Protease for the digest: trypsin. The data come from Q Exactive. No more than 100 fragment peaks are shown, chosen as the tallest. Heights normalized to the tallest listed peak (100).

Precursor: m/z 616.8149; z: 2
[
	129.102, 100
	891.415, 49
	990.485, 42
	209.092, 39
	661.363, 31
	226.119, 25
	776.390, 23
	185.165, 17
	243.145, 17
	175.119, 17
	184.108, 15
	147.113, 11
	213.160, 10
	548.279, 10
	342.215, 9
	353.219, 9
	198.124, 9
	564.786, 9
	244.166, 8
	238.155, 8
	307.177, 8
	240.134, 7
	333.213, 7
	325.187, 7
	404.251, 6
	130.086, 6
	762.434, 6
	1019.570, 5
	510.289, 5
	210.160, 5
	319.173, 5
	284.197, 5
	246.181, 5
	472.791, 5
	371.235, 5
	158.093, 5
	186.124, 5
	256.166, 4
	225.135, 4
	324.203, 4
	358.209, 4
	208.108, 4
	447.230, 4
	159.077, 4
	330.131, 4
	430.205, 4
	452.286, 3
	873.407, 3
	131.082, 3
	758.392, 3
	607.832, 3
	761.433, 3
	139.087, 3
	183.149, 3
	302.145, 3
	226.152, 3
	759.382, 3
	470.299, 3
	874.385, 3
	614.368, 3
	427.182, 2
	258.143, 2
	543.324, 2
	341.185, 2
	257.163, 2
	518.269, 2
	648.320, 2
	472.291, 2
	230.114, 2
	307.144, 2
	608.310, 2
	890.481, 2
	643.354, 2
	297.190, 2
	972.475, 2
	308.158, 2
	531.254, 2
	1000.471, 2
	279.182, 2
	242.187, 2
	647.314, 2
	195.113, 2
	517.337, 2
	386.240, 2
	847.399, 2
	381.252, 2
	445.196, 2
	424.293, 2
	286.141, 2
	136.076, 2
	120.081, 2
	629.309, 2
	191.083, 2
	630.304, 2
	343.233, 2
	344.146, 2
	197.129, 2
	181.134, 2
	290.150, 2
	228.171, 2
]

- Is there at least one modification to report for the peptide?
  Nope.

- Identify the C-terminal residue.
  R, arginine.

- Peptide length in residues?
  Residue count: 11.

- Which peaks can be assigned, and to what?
    891.415 y(8)
  990.485 y(9)
  661.363 y(6)
  226.119 b(2)-NH3
  776.390 y(7)
  243.145 b(2)
  175.119 y(1)
  548.279 y(5)
  342.215 b(3)
  325.187 b(3)-NH3
  319.173 y(3)
  158.093 y(1)-NH3
  225.135 b(2)-H2O
  324.203 b(3)-H2O
  447.230 y(4)
  330.131 internal-VDD
  430.205 y(4)-NH3
  873.407 y(8)-H2O
  302.145 y(3)-NH3
  874.385 y(8)-NH3
  643.354 y(6)-H2O
  972.475 y(9)-H2O
  531.254 y(5)-NH3
  445.196 internal-DDLT
  344.146 internal-DDL

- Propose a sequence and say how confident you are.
  NKVDDLTQGSR
Reliability: 99%

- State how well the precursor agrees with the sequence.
  The m/z calculates to 616.8151, so the error is -0.3 ppm.

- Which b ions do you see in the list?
  b2 and b3.